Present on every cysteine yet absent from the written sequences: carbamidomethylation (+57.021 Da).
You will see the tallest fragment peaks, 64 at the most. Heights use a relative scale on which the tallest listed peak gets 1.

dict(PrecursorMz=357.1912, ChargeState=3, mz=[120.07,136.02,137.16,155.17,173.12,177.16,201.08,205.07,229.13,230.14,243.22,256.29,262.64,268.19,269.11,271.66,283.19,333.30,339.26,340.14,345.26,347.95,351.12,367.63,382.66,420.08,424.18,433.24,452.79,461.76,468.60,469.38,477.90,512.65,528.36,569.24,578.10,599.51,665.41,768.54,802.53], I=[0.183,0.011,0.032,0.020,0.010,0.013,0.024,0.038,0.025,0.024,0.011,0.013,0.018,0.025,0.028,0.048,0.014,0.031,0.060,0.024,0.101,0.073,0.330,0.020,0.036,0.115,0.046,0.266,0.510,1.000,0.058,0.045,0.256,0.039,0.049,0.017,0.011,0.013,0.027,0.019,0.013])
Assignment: FGTVHEMIK(+8)
Estimated probability: 0.99
Close rivals: none found
Modified residues: a heavy SILAC label on K9 | Mass error: +0.0 ppm | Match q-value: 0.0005 | Organism: Staphylococcus aureus | Measured neutral mass: 1068.552 Da | Order not fixed by the main ion series: E6-M7, I8-K9
Ion assignments:
120.07: immonium F
137.16: y1-H2O
205.07: b2
268.19: y2
271.66: b5(2+)
333.30: y5(2+)
351.12: p-H2O(3+)
382.66: y6(2+)
433.24: y7(2+)
452.79: y8-H2O(2+)
461.76: y8(2+)
528.36: y4
665.41: y5

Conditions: organism=Staphylococcus aureus subsp. aureus str. Newman. Sample details: strain: Newman; material: cells; medium: chemically defined medium without methionine; treatment: methionine addition after methionine deprivation; dose: 10 mM methionine. Proteolysis: trypsin. Expect fragment mass errors of up to 0.5 m/z.